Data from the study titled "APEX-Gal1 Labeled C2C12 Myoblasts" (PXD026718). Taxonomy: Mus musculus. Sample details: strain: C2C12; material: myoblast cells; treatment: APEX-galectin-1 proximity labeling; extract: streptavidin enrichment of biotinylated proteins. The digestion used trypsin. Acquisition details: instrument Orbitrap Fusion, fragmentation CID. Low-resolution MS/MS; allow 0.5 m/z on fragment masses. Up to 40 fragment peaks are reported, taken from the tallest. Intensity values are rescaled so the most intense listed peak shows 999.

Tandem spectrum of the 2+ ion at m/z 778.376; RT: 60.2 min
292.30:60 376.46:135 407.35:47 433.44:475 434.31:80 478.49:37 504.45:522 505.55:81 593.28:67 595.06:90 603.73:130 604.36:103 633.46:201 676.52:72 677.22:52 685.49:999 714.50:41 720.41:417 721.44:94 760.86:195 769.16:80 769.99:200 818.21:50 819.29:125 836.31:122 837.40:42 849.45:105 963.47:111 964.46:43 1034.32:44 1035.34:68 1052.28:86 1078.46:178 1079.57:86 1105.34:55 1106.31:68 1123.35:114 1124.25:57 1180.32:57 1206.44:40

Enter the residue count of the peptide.
12 amino acid residues.

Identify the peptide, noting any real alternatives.
SVYQDNESEAGK(+229.16), near certain, 99%

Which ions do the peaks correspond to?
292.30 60 unknown
376.46 135 y1
407.35 47 unknown
433.44 475 y2
434.31 80 y2 isotope
478.49 37 unknown
504.45 522 y3
505.55 81 y3 isotope
593.28 67 b5
595.06 90 y9-H2O++
603.73 130 y9++
604.36 103 unknown
633.46 201 y4
676.52 72 y10-H2O++
677.22 52 unknown
685.49 999 y10++
714.50 41 unknown
720.41 417 y5
721.44 94 y5 isotope
760.86 195 unknown
769.16 80 p-H2O++
769.99 200 unknown
818.21 50 b7-H2O
819.29 125 b7-NH3
836.31 122 b7
837.40 42 b7 isotope
849.45 105 y6
963.47 111 y7
964.46 43 y7 isotope
1034.32 44 b9-H2O
1035.34 68 b9-NH3
1052.28 86 b9
1078.46 178 y8
1079.57 86 y8 isotope
1105.34 55 b10-H2O
1106.31 68 b10-NH3
1123.35 114 b10
1124.25 57 b10 isotope
1180.32 57 b11
1206.44 40 y9

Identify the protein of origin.
Adhesion G protein-coupled receptor L2 (Adgrl2, Q8JZZ7), residues 330 to 341.

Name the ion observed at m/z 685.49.
It is y10++ at m/z 685.49: the last 10 residues (YQDNESEAGK), charge 2+.